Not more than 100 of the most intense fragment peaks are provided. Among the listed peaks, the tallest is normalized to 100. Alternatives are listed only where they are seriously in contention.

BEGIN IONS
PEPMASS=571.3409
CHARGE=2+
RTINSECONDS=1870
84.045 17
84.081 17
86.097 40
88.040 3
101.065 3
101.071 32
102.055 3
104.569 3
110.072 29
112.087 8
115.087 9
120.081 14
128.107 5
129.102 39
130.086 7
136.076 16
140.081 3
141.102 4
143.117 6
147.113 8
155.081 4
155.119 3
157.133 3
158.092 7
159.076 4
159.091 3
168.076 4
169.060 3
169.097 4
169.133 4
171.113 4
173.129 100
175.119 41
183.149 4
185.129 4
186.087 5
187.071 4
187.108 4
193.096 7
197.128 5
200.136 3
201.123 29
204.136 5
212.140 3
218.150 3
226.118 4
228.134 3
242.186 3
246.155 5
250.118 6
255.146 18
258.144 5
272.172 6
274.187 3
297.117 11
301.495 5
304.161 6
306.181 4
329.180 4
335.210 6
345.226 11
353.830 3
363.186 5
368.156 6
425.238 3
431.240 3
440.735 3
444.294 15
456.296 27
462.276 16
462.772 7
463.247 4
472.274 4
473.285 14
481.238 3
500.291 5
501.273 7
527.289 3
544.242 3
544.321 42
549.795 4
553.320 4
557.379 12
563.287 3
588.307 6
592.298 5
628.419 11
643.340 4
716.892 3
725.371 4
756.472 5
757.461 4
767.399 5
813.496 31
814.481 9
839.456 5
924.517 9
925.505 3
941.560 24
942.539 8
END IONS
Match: TVQGQALVVAR
Estimated confidence: 0.99
Competing matches: none found
PTMs: none
Monoisotopic mass: 1140.6615 Da
Error: +5.0 ppm
Cleavages seen: 9 of 10
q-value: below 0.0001
Order taken from the database: T1-V2
Labelled peaks: {"y1": 175.119, "y2": 246.155, "y3": 345.226, "y4": 444.294, "y5": 557.379, "y6": 628.419, "y7": 756.472, "y8": 813.496, "y9": 941.560, "b2": 201.123, "b3": 329.180, "y1-17": 158.092, "y9-17(2+)": 462.772, "a2": 173.129, "Q-17 immonium": 84.045, "L/I immonium": 86.097, "Q immonium": 101.071, "R-17 immonium": 112.087}

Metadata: Origin (species): Streptomyces peucetius subsp. caesius. The proteins had been digested by trypsin. Instrument and fragmentation method: Q Exactive HF, HCD.